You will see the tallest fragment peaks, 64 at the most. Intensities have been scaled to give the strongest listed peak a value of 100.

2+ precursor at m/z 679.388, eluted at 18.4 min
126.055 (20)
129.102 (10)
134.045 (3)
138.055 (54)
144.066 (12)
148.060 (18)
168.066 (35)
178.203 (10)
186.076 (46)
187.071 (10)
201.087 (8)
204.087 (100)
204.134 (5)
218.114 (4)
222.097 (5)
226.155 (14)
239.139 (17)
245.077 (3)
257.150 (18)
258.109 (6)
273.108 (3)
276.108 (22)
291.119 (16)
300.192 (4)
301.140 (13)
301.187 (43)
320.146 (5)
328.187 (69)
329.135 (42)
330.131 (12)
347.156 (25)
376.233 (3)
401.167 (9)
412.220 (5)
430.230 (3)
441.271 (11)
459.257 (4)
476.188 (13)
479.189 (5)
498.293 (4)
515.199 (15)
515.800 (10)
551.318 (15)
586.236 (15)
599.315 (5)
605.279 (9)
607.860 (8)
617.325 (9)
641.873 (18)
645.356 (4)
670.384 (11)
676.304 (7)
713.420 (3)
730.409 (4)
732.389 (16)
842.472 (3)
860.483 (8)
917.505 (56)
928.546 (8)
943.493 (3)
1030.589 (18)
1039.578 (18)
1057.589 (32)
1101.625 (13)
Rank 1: [Acetyl]-TIAIGKSSKEPKG
Chance of being right: 99%
Chemical formula: C59H104N16O20 | Theoretical neutral mass: 1356.7613 Da | Intensity explained: 44% | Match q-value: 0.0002 | Observed mass: 1356.761 Da
Fragment ions: y2 (204.13); y3 (301.19); y4 (430.23); y6 (645.36); y7 (732.39); y8 (860.48); y9 (917.51); y9++ (459.26); y10 (1030.59); y10++ (515.80); y11 (1101.63); y11++ (551.32); y12++ (607.86); b1 (144.07); b2 (257.15); b3 (328.19); b4 (441.27); b5 (498.29); b7 (713.42); b9 (928.55); b10 (1057.59); b12++ (641.87); y4-H2O (412.22); y8-H2O (842.47); b2-H2O (239.14); b10-H2O (1039.58); a3 (300.19); precursor-H2O++ (670.38); internal-PK (226.16)

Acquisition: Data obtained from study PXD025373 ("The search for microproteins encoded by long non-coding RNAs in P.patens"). The sample derives from Physcomitrium patens. The sample: material: gametophore; extract: endogenous peptides. The spectra come from peptides that were not subjected to protease digestion. The fragmentation method was HCD, and the measurements were made on Q Exactive HF.